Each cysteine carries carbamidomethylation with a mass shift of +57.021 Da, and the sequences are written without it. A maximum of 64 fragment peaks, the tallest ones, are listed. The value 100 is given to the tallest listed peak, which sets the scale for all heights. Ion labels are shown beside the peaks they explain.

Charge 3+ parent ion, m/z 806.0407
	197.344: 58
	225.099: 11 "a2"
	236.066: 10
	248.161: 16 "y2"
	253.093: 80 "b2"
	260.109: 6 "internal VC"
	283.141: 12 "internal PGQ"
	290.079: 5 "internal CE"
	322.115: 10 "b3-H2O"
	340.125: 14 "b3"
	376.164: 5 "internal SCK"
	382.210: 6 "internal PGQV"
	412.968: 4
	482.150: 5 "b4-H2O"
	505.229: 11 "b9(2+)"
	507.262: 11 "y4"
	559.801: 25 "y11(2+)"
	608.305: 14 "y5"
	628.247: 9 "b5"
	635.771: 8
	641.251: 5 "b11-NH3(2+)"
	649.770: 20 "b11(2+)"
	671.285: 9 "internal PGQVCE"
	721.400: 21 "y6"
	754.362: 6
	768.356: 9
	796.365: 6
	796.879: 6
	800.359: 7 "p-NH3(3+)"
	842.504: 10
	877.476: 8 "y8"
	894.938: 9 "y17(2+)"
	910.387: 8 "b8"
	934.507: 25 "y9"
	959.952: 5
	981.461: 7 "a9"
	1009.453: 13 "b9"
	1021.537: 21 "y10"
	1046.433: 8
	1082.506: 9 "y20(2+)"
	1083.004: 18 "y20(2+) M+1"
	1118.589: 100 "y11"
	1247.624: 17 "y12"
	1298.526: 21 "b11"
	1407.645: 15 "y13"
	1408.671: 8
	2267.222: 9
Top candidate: DHSCKPGQVCEPSGGVLTCVTK
P(correct): 99%
Modified residues: only the fixed ones; Bonds covered: 14 of 21; Precursor neutral mass: 2415.100 Da; Order not shown by the fragments: D1-H2, C4-K5, P6-Q8, G15-V16, C19-V20, T21-K22

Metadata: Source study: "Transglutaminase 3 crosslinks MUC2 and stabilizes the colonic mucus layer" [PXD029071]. Derived from Mus musculus. Recorded for this sample: strain: C57BL/6N; material: colonic mucus, MUC2 gel band; genotype: wild type. For digestion, trypsin was used. Mass spectrometer: Q Exactive HF.